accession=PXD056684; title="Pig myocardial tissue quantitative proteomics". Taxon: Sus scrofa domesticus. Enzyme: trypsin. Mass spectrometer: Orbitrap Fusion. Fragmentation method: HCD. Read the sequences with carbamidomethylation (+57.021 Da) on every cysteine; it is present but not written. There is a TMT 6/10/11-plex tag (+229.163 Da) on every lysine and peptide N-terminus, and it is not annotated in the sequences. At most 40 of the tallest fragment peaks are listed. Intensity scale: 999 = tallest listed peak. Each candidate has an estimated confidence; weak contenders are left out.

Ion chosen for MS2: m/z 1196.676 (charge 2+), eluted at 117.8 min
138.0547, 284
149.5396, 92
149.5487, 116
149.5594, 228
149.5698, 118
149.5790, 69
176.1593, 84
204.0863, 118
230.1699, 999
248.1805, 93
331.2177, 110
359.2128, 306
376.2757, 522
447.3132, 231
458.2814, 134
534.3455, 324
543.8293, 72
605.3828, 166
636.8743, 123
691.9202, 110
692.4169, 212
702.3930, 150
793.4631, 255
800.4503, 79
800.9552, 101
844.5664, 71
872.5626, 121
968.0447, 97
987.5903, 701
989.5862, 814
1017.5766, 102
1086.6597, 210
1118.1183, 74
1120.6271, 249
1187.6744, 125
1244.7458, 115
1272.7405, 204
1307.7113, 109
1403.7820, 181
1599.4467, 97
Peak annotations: 376.2757: y1, 447.3132: y2, 534.3455: y3, 605.3828: y4, 692.4169: y5, 793.4631: y6, 989.5862: y8, 1120.6271: y9, 968.0447: y14 2+, 1017.5766: y15 2+, 359.2128: b1, 458.2814: b2, 872.5626: b4, 987.5903: b5, 1086.6597: b6, 1272.7405: b7, 1403.7820: b8, 702.3930: b8 2+, 800.4503: b10 2+, 331.2177: a1, 844.5664: a4, 1244.7458: a7, 1187.6744: parent-H2O 2+, 230.1699: cleaved tag, 800.9552: b10 2+ isotope
Candidate peptides:
1. EVGKDVWMPVTSASAK | 0.99
Mods: only the fixed ones; Chemical formula: C99[13C]12H181N22[15N]3O30S; Explained intensity: 79%; Residues the ladder does not order: G3-K4, P9-V10